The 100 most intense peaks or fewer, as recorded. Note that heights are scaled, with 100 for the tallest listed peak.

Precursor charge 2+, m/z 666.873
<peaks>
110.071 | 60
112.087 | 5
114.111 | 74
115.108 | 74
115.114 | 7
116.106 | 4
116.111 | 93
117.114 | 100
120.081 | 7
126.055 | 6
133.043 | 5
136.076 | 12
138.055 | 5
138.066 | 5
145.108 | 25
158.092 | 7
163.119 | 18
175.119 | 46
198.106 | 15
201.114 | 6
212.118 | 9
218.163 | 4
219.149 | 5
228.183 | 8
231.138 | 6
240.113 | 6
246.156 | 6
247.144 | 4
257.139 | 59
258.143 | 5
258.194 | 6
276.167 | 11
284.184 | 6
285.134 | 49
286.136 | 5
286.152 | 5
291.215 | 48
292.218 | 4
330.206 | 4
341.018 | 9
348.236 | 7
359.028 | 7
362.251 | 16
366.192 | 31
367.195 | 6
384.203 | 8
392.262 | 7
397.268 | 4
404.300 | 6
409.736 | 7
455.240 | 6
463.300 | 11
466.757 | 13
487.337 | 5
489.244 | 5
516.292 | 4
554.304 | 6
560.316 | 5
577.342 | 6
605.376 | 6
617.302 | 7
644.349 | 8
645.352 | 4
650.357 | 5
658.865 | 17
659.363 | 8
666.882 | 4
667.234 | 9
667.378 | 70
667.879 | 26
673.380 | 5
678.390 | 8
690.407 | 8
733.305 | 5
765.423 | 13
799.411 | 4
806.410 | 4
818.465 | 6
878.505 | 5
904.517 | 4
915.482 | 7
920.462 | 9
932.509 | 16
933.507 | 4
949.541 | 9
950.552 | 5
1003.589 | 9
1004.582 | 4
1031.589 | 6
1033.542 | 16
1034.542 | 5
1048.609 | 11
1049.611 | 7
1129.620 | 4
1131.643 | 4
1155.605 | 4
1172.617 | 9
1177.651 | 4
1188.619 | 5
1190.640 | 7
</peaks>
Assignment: HFVALSTNTAK(itraq4) - 99%
Chemical formula: C57[13C]3H97N16[15N]O17 | Theoretical neutral mass: 1331.7319 Da | Bond coverage: 9 of 10 | Precursor neutral mass: 1331.731 Da | Order taken from the database: H1-F2
Annotated peaks:
m/z 110.071: immonium H
m/z 114.111: reporter
m/z 115.108: reporter
m/z 115.114: reporter
m/z 116.106: reporter
m/z 116.111: reporter
m/z 117.114: reporter
m/z 120.081: immonium F
m/z 145.108: tag ion
m/z 219.149: int(FV-CO)
m/z 247.144: int(FV)
m/z 257.139: a2
m/z 258.143: a2+i
m/z 285.134: b2
m/z 286.136: b2+i
m/z 291.215: y1
m/z 292.218: y1+i
m/z 362.251: y2
m/z 366.192: b3-H2O
m/z 367.195: b3-H2O+i
m/z 384.203: b3
m/z 455.240: b4
m/z 463.300: y3
m/z 466.757: y8-NH3(2+)
m/z 516.292: y9-NH3(2+)
m/z 560.316: y4-NH3
m/z 577.342: y4
m/z 678.390: y5
m/z 765.423: y6
m/z 878.505: y7
m/z 932.509: y8-NH3
m/z 933.507: y8-NH3+i
m/z 949.541: y8
m/z 950.552: y8+i
m/z 1031.589: y9-NH3
m/z 1048.609: y9
m/z 1049.611: y9+i

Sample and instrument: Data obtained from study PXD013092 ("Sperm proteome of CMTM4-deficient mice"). Sampled organism(s): Mus musculus. Sample details: material: sperm; itraq mix: Cmtm4 knockout and wild type. Peptides were generated by digestion with trypsin. For these measurements the instrument was Q Exactive.